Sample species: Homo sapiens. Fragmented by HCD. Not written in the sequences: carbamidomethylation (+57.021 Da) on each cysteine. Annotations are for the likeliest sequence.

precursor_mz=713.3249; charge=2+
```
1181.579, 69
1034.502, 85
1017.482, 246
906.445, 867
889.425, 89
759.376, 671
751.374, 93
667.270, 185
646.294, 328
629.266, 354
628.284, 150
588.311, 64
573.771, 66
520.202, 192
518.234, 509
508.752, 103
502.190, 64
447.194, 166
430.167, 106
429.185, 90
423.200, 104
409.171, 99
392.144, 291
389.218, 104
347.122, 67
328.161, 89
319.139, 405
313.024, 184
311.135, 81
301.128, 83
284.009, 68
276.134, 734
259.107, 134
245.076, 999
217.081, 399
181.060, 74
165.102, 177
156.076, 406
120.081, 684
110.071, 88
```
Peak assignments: 156.08: y(1) | 319.14: y(2) | 447.19: y(3) | 518.23: y(4) | 646.29: y(5) | 759.38: y(6) | 906.45: y(7) | 1034.50: y(8) | 1181.58: y(9) | 245.08: b(2) | 392.14: b(3) | 520.20: b(4) | 667.27: b(5) | 301.13: y(2)-H2O | 429.19: y(3)-H2O | 430.17: y(3)-NH3 | 629.27: y(5)-NH3 | 889.43: y(7)-NH3 | 1017.48: y(8)-NH3 | 502.19: b(4)-H2O | 217.08: a(2) | 276.13: internal FQ | 328.16: internal QAQ | 389.22: internal QFL | 423.20: internal FQF | 110.07: H immonium | 120.08: F immonium
Top hit: DEFQFLQAQYH
Probability: 99%
Close rivals: -
Calculated mass: 1424.6361 Da
Explained intensity: 86%
Bond coverage: 9 of 10
Source protein: Transducin-like enhancer protein 3 (TLE3, Q04726)
Protein's organism: Homo sapiens
Measured neutral mass: 1424.635 Da